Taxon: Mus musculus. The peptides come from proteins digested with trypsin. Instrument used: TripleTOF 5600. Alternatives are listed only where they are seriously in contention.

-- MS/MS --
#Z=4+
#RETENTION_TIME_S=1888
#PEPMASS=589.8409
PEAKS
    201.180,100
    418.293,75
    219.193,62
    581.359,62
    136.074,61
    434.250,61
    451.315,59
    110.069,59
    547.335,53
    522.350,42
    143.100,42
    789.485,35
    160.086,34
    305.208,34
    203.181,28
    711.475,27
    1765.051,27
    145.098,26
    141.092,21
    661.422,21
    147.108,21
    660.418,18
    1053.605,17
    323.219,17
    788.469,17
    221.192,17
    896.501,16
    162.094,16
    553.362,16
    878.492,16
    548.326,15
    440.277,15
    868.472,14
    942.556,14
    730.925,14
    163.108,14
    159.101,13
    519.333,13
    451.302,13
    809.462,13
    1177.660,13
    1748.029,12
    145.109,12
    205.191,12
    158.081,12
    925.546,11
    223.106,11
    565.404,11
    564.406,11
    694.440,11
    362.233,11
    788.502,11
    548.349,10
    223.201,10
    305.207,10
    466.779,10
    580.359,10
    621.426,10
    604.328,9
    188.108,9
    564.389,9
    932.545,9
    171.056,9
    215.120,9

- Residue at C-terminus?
  Lysine, K.

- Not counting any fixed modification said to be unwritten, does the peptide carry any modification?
  Yes. Present: an iTRAQ 8-plex tag on the N-terminus, an iTRAQ 8-plex tag on K8 and an iTRAQ 8-plex tag on K12.

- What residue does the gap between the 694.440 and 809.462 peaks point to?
  The interval measures 115.022 and matches aspartate (D), residue mass 115.027.

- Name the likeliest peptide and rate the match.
  (itraq8)-LYIDSYEK(itraq8)DVAK(itraq8)
Confidence in the match: very high, 99%

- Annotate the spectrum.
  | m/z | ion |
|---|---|
| 451.315 | y1+ |
| 522.350 | y2+ |
| 621.426 | y3+ |
| 730.925 | y7++ |
| 418.293 | b1+ |
| 581.359 | b2+ |
| 694.440 | b3+ |
| 809.462 | b4+ |
| 896.501 | b5+ |
| 868.472 | b9++ |
| 878.492 | b5-H2O+ |
| 553.362 | a2+ |
| 136.074 | imm. Y |
| 305.208 | cleaved tag |